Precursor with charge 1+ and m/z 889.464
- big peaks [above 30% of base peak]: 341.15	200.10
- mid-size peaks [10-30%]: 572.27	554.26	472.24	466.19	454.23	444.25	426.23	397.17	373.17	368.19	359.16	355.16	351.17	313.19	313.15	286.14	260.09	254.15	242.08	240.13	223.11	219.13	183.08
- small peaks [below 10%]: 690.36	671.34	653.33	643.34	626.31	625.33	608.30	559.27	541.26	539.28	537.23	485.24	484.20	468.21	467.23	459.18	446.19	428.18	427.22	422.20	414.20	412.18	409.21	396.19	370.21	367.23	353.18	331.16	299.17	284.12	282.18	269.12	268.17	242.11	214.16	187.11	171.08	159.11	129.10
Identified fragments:
200.10  b2
286.14  internal IGD
373.17  internal IGDS
313.19  b3
359.16  internal GDSV
260.09  internal GDS
572.27  b6
242.08  internal GDS-H2O
219.13  y2
554.26  b6-H2O
653.33  b7-H2O
468.21  b5-NH3
485.24  b5
414.20  internal QIGD
690.36  y7
299.17  internal QIG
370.21  b4
671.34  b7
467.23  b5-H2O
353.18  b4-NH3
559.27  y6-H2O
643.34  a7
ID: AQIGDSVSL (0.99)
Mods: none
Formula: C37H64N10O15
Calculated monoisotopic mass: 888.4553 Da
Bonds covered: 6 of 8
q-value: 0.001
Taxon: Homo sapiens
Measured neutral mass: 888.457 Da
Stretches of unproven order: A1-Q2, S8-L9

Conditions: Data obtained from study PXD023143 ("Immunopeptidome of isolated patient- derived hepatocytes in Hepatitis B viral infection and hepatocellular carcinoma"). Organism(s): Homo sapiens. Sample conditions: extract: HLA-I bound peptides (immunoprecipitation). Protease digestion: not performed. Acquired on Orbitrap Fusion Lumos with HCD.